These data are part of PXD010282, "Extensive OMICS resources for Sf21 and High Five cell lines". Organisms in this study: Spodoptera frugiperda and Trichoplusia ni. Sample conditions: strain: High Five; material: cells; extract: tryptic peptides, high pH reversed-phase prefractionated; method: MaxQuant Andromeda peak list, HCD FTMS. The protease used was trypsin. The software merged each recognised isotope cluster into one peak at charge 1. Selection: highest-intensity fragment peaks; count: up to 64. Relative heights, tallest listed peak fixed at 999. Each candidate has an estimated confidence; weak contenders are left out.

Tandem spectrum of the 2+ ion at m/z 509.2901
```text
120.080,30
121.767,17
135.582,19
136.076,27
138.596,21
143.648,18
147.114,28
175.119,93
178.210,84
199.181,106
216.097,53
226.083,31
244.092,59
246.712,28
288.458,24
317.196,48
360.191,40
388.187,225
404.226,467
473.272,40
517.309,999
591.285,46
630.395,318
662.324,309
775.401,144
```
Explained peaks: y1 +R at 175.12 | y3 +AA at 317.20 | y4 +S at 404.23 | y5 +L at 517.31 | y6 +I at 630.40 | b3 +(pyro)-QYL at 388.19 | a3 at 360.19 | Y immonium at 136.08
Potential peptides:
1. (pyro)-QYLILSAAR (prob. 99%)
PTMs: cyclisation to pyroglutamate on the N-terminus | Chemical formula: C47H76N12O13 | Theoretical neutral mass: 1016.5655 Da | Matched intensity: 68% | Observed mass: 1016.566 Da | Residues whose order the peaks leave open: Q1-L3